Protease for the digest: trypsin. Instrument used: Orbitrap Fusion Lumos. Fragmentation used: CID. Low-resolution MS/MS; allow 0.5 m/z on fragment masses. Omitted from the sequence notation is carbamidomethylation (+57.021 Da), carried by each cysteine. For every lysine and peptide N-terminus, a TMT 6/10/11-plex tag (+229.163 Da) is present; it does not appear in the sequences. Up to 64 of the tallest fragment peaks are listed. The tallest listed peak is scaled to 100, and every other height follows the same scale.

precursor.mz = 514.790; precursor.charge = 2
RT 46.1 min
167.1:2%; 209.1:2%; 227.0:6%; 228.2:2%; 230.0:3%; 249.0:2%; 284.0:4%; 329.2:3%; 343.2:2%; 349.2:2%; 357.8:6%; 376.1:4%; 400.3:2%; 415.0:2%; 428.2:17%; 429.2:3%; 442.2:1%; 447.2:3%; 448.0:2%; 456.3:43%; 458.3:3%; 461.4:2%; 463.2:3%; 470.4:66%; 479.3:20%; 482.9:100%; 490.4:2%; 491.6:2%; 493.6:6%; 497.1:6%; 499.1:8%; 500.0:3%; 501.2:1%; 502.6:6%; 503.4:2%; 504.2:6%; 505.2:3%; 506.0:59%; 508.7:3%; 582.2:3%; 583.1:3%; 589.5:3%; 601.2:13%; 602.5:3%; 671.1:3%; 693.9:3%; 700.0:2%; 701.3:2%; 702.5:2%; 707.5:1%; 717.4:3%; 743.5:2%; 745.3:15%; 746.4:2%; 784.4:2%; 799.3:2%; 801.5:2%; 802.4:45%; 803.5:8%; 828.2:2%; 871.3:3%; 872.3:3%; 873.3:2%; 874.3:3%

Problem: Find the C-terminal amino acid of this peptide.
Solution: That is alanine (A).

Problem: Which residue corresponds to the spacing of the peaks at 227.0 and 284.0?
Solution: gap=57.0; residue=glycine (G); residue mass=57.0

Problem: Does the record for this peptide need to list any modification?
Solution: Negative.

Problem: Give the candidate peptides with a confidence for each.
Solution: VVPGYGHA
Assignment confidence: secure, 99%
Runners-up: none

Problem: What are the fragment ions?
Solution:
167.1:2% unassigned; 209.1:2% unassigned; 227.0:6% y2; 228.2:2% unassigned; 230.0:3% unassigned; 249.0:2% unassigned; 284.0:4% y3; 329.2:3% b1; 343.2:2% unassigned; 349.2:2% unassigned; 357.8:6% unassigned; 376.1:4% unassigned; 400.3:2% unassigned; 415.0:2% unassigned; 428.2:17% b2; 429.2:3% b2 M+1; 442.2:1% unassigned; 447.2:3% y4; 448.0:2% unassigned; 456.3:43% unassigned; 458.3:3% unassigned; 461.4:2% unassigned; 463.2:3% unassigned; 470.4:66% b7²⁺; 479.3:20% unassigned; 482.9:100% unassigned; 490.4:2% unassigned; 491.6:2% unassigned; 493.6:6% unassigned; 497.1:6% unassigned; 499.1:8% unassigned; 500.0:3% unassigned; 501.2:1% unassigned; 502.6:6% unassigned; 503.4:2% unassigned; 504.2:6% y5; 505.2:3% y5 M+1; 506.0:59% p-H2O²⁺; 508.7:3% unassigned; 582.2:3% unassigned; 583.1:3% unassigned; 589.5:3% unassigned; 601.2:13% y6; 602.5:3% unassigned; 671.1:3% unassigned; 693.9:3% unassigned; 700.0:2% unassigned; 701.3:2% unassigned; 702.5:2% unassigned; 707.5:1% unassigned; 717.4:3% a5; 743.5:2% unassigned; 745.3:15% b5; 746.4:2% b5 M+1; 784.4:2% b6-H2O; 799.3:2% unassigned; 801.5:2% unassigned; 802.4:45% b6; 803.5:8% b6 M+1; 828.2:2% unassigned; 871.3:3% unassigned; 872.3:3% unassigned; 873.3:2% unassigned; 874.3:3% unassigned

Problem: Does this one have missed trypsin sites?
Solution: No missed sites.

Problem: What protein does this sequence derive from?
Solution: Citrate synthase, mitochondrial (Cs, Q9CZU6), residues 341 to 348 (not unique: other genes encoding it, 1).

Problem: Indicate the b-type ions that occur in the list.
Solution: b1, b2, b5, b6 and b7.